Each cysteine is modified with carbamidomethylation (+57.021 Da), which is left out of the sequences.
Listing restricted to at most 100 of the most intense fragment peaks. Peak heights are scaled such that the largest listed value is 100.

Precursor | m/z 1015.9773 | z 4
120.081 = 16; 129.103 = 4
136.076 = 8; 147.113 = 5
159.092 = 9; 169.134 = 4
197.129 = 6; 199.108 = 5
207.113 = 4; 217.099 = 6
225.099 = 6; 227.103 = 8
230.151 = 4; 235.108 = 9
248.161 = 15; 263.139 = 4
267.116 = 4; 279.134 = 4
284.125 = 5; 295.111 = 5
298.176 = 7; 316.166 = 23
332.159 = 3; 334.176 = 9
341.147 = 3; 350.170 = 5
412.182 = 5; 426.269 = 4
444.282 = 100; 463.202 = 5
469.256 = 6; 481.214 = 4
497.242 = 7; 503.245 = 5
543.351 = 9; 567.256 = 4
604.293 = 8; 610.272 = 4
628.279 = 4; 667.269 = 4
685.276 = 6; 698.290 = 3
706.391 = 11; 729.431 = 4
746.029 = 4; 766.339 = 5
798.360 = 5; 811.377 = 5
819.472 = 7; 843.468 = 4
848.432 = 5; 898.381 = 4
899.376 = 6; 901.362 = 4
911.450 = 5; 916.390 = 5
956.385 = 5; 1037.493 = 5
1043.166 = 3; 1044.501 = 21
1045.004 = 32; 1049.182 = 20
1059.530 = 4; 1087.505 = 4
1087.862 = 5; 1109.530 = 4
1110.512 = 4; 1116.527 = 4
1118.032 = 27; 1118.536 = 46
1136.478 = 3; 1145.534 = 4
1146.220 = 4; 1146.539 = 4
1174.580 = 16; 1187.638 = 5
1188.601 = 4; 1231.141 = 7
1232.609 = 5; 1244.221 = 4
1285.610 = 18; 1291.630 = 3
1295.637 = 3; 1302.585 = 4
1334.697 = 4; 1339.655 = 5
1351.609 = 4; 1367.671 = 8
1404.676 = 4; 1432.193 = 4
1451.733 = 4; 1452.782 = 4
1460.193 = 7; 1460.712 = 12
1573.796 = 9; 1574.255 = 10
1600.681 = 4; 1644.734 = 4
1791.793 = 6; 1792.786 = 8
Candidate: FSVYMSSNPEGGAGSELIFGGYDHSHFSGSLNWVPVTK (firm)
Chemical formula: C184H262N46O57S | Bond coverage: 22 of 37 | Source protein: Cathepsin E (CTSE, P14091) | Taxon: Homo sapiens | Measured neutral mass: 4059.880 Da | Stretches of unproven order: F1-S2, S6-N8, P9-E10, G11-A13, G14-S15, G20-Y22, H24-H26, S28-L31, P35-V36
Fragment ions: 444.282 -> y4 | 1118.536 -> y20²⁺ isotope | 1045.004 -> y19²⁺ isotope | 1118.032 -> y20²⁺ | 316.166 -> b3-H2O | 1044.501 -> y19²⁺ | 1049.182 -> y30³⁺ | 120.081 -> imm(F) | 1174.580 -> y21²⁺ | 248.161 -> y2 | 334.176 -> b3 | 159.092 -> imm(W) | 235.108 -> b2 | 543.351 -> y5 | 227.103 -> PE internal | 604.293 -> y16³⁺ | 1367.671 -> y25²⁺ | 136.076 -> imm(Y) | 298.176 -> PVT internal | 497.242 -> b4 | 1460.193 -> y28²⁺ | 899.376 -> b8-NH3 | 217.099 -> b2-H2O | 225.099 -> HS internal | 197.129 -> VP internal | 199.108 -> PE-CO internal | 1187.638 -> y11 | 284.125 -> PEG internal | 848.432 -> y15²⁺ | 295.111 -> YM internal | 412.182 -> PEGGA internal | 916.390 -> b8 | 350.170 -> SVY internal | 147.113 -> y1 | 843.468 -> y7 | 1600.681 -> b16 | 426.269 -> y4-H2O | 230.151 -> y2-H2O | 169.134 -> VP-CO internal | 628.279 -> b5 | 129.103 -> y1-H2O | 267.116 -> YM-CO internal | 207.113 -> a2 | 610.272 -> b5-H2O | 729.431 -> y6 | 1109.530 -> y20-NH3²⁺ | 263.139 -> VY internal | 1334.697 -> y12 | 898.381 -> b8-H2O | 481.214 -> SVYM internal | 332.159 -> SVY-H2O internal | 1295.637 -> y23²⁺ | 341.147 -> NPE internal

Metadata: Sample source (organism): Homo sapiens. Fragmentation was done with HCD.